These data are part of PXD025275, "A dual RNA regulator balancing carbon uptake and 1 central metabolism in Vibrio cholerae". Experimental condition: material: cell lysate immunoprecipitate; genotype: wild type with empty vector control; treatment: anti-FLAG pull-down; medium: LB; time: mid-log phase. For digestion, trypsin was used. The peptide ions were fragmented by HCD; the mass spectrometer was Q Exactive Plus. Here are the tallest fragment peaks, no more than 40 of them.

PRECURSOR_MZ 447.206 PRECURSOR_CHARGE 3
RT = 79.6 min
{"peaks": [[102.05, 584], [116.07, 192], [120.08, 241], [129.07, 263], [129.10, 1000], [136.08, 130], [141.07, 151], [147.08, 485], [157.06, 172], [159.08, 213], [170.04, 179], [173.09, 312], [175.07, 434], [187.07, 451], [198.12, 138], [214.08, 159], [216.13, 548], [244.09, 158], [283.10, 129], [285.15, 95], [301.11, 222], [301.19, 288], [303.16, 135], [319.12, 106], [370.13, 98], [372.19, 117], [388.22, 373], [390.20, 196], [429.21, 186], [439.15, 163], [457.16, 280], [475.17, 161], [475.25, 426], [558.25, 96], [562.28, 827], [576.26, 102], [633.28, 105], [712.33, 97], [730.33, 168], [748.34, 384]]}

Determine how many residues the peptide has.
Number of residues: 15.

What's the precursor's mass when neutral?
1338.596 Da [(m/z − 1.00728) × 3].

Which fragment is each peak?
imm. E 102.05; y1 116.07; a2 147.08; b2-18 157.06; int(GE-28) 159.08; y2 173.09; b2 175.07; int(GE) 187.07; int(SK-18) 198.12; int(SK) 216.13; b3-18 244.09; int(SSK-18) 285.15; y3 301.19; int(SSK) 303.16; int(SSSG) 319.12; y4 388.22; int(SSSK) 390.20; b6-18 475.17; y5 475.25; y6 562.28; y8-18 730.33; y8 748.34

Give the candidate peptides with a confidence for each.
SSSSGSVGESSSKGP (almost certain)

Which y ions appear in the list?
y1, y2, y3, y4, y5, y6 and y8.

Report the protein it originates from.
Keratin, type I cytoskeletal 10 (KRT10, P13645, Homo sapiens), residues 568 to 582.